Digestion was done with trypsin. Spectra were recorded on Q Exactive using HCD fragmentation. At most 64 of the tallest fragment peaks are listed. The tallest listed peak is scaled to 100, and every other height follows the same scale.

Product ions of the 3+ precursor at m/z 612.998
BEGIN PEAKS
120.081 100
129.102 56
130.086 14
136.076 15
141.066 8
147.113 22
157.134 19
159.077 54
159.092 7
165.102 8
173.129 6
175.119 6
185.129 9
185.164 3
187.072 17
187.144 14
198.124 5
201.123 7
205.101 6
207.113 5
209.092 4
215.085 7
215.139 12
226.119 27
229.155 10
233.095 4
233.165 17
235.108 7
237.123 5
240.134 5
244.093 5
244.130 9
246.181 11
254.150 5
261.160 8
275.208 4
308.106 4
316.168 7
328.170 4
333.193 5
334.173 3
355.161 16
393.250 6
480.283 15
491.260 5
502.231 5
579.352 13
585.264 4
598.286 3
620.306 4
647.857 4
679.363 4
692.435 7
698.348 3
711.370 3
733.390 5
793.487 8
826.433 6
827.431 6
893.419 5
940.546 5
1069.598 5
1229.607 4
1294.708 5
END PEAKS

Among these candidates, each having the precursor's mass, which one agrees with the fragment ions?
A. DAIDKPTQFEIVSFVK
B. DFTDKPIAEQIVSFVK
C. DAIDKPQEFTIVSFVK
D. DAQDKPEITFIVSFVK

Answer: C
Count of matched b and y ions: 10 for A, 7 for B, 12 for C and 9 for D.

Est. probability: 0.99
Labelled peaks: F immonium at 120.081, y1-H2O at 129.102, y1-NH3 at 130.086, y1 at 147.113, internal AI-CO at 157.134, a2 at 159.077, internal AI at 185.129, b2 at 187.072, internal TI-CO at 187.144, internal PQ-CO at 198.124, internal SF-CO at 207.113, internal TI at 215.139, internal PQ at 226.119, y2-NH3 at 229.155, internal SF at 235.108, internal DK at 244.130, y2 at 246.181, internal PQE at 355.161, y3 at 393.250, y4 at 480.283, internal PQEF at 502.231, y5 at 579.352, y11^2 at 647.857, y6 at 692.435, y7 at 793.487, y8 at 940.546, y9 at 1069.598, y11 at 1294.708